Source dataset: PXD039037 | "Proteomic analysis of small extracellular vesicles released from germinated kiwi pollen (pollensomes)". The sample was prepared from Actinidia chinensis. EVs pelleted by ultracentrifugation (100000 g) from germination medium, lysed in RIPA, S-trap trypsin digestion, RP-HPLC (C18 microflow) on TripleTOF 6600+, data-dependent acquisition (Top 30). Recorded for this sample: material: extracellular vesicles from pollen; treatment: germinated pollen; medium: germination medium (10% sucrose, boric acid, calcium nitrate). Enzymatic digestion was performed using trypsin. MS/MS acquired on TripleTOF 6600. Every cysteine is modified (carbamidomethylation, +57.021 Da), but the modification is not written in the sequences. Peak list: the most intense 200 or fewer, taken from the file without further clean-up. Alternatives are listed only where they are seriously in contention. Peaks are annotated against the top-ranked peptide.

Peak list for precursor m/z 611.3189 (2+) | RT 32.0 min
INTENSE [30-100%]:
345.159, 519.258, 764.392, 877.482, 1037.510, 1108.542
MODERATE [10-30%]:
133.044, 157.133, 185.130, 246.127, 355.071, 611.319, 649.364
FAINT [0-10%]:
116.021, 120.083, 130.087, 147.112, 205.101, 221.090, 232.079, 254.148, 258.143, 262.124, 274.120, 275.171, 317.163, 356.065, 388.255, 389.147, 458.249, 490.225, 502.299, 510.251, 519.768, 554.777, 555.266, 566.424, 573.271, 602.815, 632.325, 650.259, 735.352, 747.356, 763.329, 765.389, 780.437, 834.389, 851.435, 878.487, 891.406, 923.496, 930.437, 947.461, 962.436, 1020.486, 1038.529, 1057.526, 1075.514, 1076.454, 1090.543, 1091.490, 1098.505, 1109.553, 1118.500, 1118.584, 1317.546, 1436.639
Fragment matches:
  147.11 y1 +K
  275.17 y2 +Q
  388.26 y3 +L
  502.30 y4 +N
  649.36 y5 +F
  764.39 y6 +D
  877.48 y7 +L
  1037.51 y8 +C
  519.26 y8^2+
  1108.54 y9 +A
  554.78 y9^2+
  185.13 b2 +IA
  345.16 b3 +C
  458.25 b4 +L
  573.27 b5 +D
  834.39 b7 +FN
  947.46 b8 +L
  1075.51 b9 +Q
  130.09 y1-NH3
  258.14 y2-NH3
  747.36 y6-NH3
  1020.49 y8-NH3
  510.25 y8-H2O^2+
  1090.54 y9-H2O
  555.27 b5-H2O
  930.44 b8-NH3
  1057.53 b9-H2O
  157.13 a2
  317.16 a3
  602.82 prec-NH3^2+
  611.32 prec^2+
  246.13 internal CL-CO
  274.12 internal CL
  389.15 internal CLD
  120.08 immonium F
  133.04 immonium C(cam)
  765.39 y6 isotope
  878.49 y7 isotope
  1109.55 y9 isotope
Best hit: IACLDFNLQK
Probability correct: 99%
Molecular formula: C54H88N14O16S
Calculated mass: 1220.6223 Da
Explained intensity: 87%
Bonds covered: 9 of 9
Precursor neutral mass: 1220.623 Da